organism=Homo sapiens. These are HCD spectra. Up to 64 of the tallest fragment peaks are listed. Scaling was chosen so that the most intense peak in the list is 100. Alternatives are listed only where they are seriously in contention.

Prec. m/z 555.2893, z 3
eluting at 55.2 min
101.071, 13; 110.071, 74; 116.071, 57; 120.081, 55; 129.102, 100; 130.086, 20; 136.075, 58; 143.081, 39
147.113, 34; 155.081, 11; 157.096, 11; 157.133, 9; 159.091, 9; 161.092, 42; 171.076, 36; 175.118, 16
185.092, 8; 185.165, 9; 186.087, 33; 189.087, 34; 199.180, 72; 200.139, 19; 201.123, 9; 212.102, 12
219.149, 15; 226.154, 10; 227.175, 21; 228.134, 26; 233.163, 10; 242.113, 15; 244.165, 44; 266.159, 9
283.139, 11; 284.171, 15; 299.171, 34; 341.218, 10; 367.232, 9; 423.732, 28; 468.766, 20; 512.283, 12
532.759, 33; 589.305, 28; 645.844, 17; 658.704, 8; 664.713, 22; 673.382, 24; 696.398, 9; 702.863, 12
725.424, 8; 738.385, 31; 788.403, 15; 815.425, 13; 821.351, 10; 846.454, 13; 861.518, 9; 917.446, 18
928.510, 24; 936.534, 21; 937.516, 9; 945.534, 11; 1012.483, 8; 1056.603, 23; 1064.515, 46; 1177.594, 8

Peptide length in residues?
14 residues long.

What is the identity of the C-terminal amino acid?
Lysine (K).

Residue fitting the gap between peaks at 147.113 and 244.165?
A difference of 97.052 is observed; it matches proline (P), residue mass 97.053.

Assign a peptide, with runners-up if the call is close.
{"STANLIFEDC(+57.02)RIPK": "99%"}

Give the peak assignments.
120.081: immonium F; 129.102: y1-H2O; 130.086: y1-NH3; 147.113: y1; 161.092: a2; 171.076: b2-H2O; 189.087: b2; 226.154: y2-H2O; 242.113: b3-H2O; 244.165: y2; 299.171: int(ANL); 341.218: int(NLI); 532.759: y8²⁺; 589.305: y9²⁺; 645.844: y10²⁺; 673.382: y5; 702.863: y11²⁺; 738.385: y12²⁺; 788.403: y6; 917.446: y7; 1064.515: y8; 1177.594: y9

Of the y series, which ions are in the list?
y1, y2, y5, y6, y7, y8, y9, y10, y11 and y12.

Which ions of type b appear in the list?
b2.

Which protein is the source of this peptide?
Short-chain specific acyl-CoA dehydrogenase, mitochondrial (ACADS, P16219), residues 237 to 250.

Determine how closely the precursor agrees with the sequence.
By calculation the m/z is 555.2873, which means an error of +3.7 ppm.